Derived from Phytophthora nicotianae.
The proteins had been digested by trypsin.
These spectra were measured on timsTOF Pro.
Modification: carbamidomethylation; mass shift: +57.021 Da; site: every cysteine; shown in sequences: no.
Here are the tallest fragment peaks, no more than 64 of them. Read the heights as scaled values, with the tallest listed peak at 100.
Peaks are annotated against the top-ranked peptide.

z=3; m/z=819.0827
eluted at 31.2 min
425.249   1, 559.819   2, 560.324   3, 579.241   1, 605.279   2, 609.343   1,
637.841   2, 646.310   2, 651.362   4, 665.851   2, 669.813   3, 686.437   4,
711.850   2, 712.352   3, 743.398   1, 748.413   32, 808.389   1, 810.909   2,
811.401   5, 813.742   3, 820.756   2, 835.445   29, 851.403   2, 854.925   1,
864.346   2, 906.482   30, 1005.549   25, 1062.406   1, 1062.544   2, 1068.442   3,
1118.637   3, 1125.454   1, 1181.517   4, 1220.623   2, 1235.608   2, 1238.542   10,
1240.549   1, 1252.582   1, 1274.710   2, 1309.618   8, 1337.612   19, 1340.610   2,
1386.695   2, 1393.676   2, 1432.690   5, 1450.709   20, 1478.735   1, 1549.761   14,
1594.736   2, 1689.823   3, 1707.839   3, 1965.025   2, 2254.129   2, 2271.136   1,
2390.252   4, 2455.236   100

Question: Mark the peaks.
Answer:
- 651.362: y5
- 748.413: y6
- 835.445: y7
- 906.482: y8
- 1005.549: y9
- 1118.637: y10
- 559.819: y10^2
- 1274.710: y12
- 1965.025: y18
- 864.346: b8
- 1068.442: b10
- 1181.517: b11
- 1238.542: b12
- 1337.612: b13
- 1450.709: b14
- 1549.761: b15
- 810.909: b16^2
- 1707.839: b17
- 1386.695: b14-CH4SO
- 1432.690: b14-H2O
- 1689.823: b17-H2O
- 1309.618: a13
- 2455.236: p
- 560.324: y10^2+i

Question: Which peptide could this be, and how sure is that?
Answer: GKM(+15.99)GTDEEGFIGVLVASPPEHLR
ID confidence: 99%

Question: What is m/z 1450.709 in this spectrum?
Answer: The ion at m/z 1450.709 is b14, corresponding to the first 14 residues (GKMGTDEEGFIGVL), charge 1+.